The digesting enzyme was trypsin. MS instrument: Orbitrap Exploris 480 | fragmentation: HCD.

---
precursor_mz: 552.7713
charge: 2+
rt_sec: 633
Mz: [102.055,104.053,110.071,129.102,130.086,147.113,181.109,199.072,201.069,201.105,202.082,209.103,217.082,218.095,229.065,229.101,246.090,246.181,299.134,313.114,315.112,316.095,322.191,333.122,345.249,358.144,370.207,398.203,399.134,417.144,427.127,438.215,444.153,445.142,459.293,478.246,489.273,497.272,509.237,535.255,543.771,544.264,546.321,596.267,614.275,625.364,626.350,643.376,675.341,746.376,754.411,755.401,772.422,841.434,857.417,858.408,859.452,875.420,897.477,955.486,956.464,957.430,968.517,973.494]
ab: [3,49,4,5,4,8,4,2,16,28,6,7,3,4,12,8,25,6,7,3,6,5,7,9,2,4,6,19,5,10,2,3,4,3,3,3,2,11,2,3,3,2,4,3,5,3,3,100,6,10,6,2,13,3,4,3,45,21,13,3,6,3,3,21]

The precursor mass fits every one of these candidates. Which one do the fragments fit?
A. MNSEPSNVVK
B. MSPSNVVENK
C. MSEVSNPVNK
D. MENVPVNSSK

A.

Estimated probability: 99%
Assignments: 147.113 -> y1 | 246.181 -> y2 | 345.249 -> y3 | 459.293 -> y4 | 546.321 -> y5 | 643.376 -> y6 | 322.191 -> y6++ | 772.422 -> y7 | 859.452 -> y8 | 973.494 -> y9 | 246.090 -> b2 | 333.122 -> b3 | 129.102 -> y1-H2O | 130.086 -> y1-NH3 | 625.364 -> y6-H2O | 626.350 -> y6-NH3 | 754.411 -> y7-H2O | 841.434 -> y8-H2O | 955.486 -> y9-H2O | 956.464 -> y9-NH3 | 478.246 -> y9-H2O++ | 229.065 -> b2-NH3 | 315.112 -> b3-H2O | 316.095 -> b3-NH3 | 444.153 -> b4-H2O | 445.142 -> b4-NH3 | 218.095 -> a2 | 543.771 -> p-H2O++ | 199.072 -> internal-SE-H2O | 202.082 -> internal-NS | 217.082 -> internal-SE | 299.134 -> internal-PSN | 398.203 -> internal-PSNV | 497.272 -> internal-PSNVV | 102.055 -> Imm-E | 104.053 -> Imm-M